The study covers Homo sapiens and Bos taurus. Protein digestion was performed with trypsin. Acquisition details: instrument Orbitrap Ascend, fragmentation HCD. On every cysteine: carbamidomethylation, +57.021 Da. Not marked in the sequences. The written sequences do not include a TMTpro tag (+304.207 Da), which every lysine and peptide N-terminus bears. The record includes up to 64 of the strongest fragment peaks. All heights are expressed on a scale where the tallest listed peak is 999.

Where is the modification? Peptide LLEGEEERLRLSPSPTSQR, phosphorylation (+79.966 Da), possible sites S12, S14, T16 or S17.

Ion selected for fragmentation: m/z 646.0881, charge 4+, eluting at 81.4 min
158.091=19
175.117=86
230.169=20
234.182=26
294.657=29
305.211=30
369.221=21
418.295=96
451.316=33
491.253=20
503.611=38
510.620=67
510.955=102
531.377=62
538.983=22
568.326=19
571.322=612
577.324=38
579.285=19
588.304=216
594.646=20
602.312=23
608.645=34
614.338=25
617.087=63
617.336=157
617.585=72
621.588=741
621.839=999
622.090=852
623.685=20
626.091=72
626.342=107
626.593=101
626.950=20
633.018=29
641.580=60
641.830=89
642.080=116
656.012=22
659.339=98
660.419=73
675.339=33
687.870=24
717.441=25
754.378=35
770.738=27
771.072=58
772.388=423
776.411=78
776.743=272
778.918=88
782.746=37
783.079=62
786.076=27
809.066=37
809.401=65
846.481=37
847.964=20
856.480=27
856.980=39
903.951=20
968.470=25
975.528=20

The modification is located at S12, i.e. LLEGEEERLRLS(ph)PSPTSQR. The signal assigned to y6+ at 675.339 and y7+ at 772.388 is compatible with S12 and not with S14. The ions y5+ at 588.304, y6+ at 675.339 and y7+ at 772.388 fit S12 and not T16. The observation of y5+ at 588.304, y6+ at 675.339 and y7+ at 772.388 is consistent with S12 and inconsistent with S17.

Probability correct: 99%
Fragment assignments: p-H3PO4++++ isotope (621.839) | p-H3PO4++++ 2nd isotope (622.090) | p-H3PO4++++ (621.588) | y7+ (772.388) | y5+ (588.304) | p-NH3++++ isotope (642.080) | b10+++ isotope (510.955) | b1+ (418.295) | p-NH3++++ (641.830) | y1+ (175.117) | b3+ (660.419) | b10+++ (510.620) | b2+ (531.377) | p-H2O++++ (641.580) | b12-H3PO4++ isotope (856.980) | b5+ (846.481) | y7-H2O+ (754.378) | y6+ (675.339) | intact tag (305.211) | y5++ (294.657) | b12-H3PO4++ (856.480) | b4+ (717.441) | y4+ (491.253) | b6+ (975.528) | y14+++ (579.285) | y1-NH3+ (158.091)